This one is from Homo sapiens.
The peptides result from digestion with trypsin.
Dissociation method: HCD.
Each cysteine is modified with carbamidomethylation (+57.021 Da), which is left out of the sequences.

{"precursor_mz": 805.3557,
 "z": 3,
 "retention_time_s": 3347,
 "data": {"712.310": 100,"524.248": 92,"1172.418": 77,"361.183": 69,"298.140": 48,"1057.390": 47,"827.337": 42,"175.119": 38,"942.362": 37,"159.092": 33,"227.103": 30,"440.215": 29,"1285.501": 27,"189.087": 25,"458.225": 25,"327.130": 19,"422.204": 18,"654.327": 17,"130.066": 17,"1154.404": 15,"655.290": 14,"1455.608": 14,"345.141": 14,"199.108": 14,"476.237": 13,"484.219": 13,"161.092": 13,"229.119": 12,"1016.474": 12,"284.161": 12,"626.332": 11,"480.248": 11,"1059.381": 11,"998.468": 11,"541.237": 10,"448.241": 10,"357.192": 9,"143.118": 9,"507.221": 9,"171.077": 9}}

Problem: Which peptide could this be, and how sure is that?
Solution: TSSSLPEAWGLLDDDDGMYGER
Match confidence: near certain, 99%
Runners-up: none close

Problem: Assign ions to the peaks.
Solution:
159.092 Imm-W
161.092 a2
171.077 b2-H2O
175.119 y1
189.087 b2
199.108 int(PE-CO)
227.103 int(PE)
229.119 int(LD)
298.140 int(PEA)
345.141 b4-H2O
357.192 int(WGL)
361.183 y3
448.241 a5
458.225 b5-H2O
476.237 b5
484.219 int(PEAW)
507.221 y4-NH3
524.248 y4
654.327 int(PEAWGL)
655.290 y5
712.310 y6
827.337 y7
942.362 y8
998.468 b10-H2O
1016.474 b10
1057.390 y9
1154.404 y10-H2O
1172.418 y10
1285.501 y11
1455.608 y13

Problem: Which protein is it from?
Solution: Protein phosphatase 1 regulatory subunit 15A (PPP1R15A, O75807), residues 100 to 121.

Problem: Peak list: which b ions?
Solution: b2, b5 and b10.